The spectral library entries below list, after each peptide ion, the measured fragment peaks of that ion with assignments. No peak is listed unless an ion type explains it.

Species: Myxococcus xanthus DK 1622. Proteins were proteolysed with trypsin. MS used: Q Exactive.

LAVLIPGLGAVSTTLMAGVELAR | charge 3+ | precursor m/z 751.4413
155.081	9	PG internal
157.097	3	GV internal
157.134	10	a2
171.113	6	AV internal
175.119	16	y1
185.129	39	b2
185.165	7	VL-CO internal
199.182	5	LI-CO internal
213.160	13	VL internal
215.139	3	TL internal
227.175	10	LI internal
246.156	10	y2
268.167	10	IPG internal
284.197	100	b3
325.187	8	PGLG internal
326.244	9	VLI internal
342.212	6	y3-NH3
359.240	14	y3
369.286	34	a4
396.224	25	PGLGA internal
397.281	98	b4
482.371	17	a5
488.283	17	y4
495.292	27	PGLGAV internal
510.366	33	b5
587.352	14	y5
644.373	98	y6
665.357	3	y13-H2O²⁺
715.409	77	y7
846.450	67	y8
871.976	19	y18²⁺
905.579	5	b10
959.533	28	y9
1060.580	17	y10
1161.628	13	y11
1248.665	29	y12
1347.723	14	y13
1475.793	6	y15
Posterior probability: 0.99

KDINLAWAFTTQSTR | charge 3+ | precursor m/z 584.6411
158.093	4	y1-NH3
159.092	100	Imm-W
175.120	20	y1
191.118	12	AF-CO internal
219.113	9	AF internal
221.128	9	FT-CO internal
226.118	4	b2-H2O
228.135	7	IN internal
231.112	4	FT-H2O internal
244.129	6	b2
249.124	6	FT internal
258.124	13	AW internal
276.166	7	y2
287.651	4	y5-H2O²⁺
296.656	4	y5²⁺
299.172	7	NLA internal
343.161	6	DIN internal
357.214	6	b3
363.199	23	y3
454.230	9	b4-NH3
471.258	10	b4
474.230	6	y4-NH3
491.257	31	y4
567.319	6	b5-NH3
592.305	51	y5
627.382	4	a6
638.352	9	b6-NH3
655.378	45	b6
675.343	4	y6-H2O
693.353	73	y6
822.410	10	y7-H2O
824.425	5	b7-NH3
840.420	57	y7
893.446	9	y8-H2O
911.457	26	y8
1097.532	11	y9
Posterior probability: 0.99